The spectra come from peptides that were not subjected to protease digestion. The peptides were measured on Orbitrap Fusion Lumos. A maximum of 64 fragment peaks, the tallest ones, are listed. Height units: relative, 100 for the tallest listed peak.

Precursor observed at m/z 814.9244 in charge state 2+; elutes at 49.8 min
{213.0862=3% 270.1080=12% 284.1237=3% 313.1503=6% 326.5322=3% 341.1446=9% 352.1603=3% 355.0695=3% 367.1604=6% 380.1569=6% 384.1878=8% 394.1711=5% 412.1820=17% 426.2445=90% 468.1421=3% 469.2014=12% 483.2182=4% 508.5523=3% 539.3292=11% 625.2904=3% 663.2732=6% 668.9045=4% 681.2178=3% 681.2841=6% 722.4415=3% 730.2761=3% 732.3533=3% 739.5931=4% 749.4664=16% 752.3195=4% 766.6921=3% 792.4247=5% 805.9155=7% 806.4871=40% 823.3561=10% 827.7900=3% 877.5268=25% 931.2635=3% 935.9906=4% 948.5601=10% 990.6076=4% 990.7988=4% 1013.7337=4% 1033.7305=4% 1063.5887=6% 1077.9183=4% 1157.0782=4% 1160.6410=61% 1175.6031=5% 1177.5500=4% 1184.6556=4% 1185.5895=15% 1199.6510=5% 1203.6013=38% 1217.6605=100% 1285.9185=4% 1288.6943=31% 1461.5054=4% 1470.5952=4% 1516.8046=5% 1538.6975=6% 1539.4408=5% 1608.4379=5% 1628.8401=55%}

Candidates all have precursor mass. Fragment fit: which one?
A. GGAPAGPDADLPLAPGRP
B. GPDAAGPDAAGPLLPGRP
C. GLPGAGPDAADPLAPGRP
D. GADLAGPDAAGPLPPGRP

Option: B; peptide: GPDAAGPDAAGPLLPGRP.

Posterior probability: 99%
Fragment annotation:
1217.6605,y13
426.2445,y4
1160.6410,y12
1628.8401,prec
806.4871,y8
1203.6013,b14
1288.6943,y14
877.5268,y9
412.1820,b5
749.4664,y7
1185.5895,b14-H2O
469.2014,b6
270.1080,b3
539.3292,y5
948.5601,y10
823.3561,b10
341.1446,b4
384.1878,a5
805.9155,prec-H2O 2+
1063.5887,y11
313.1503,a4
681.2841,b8
663.2732,b8-H2O
1175.6031,a14
394.1711,b5-H2O
1199.6510,y13-H2O
752.3195,b9
284.1237,int(PDA)
213.0862,int(PD)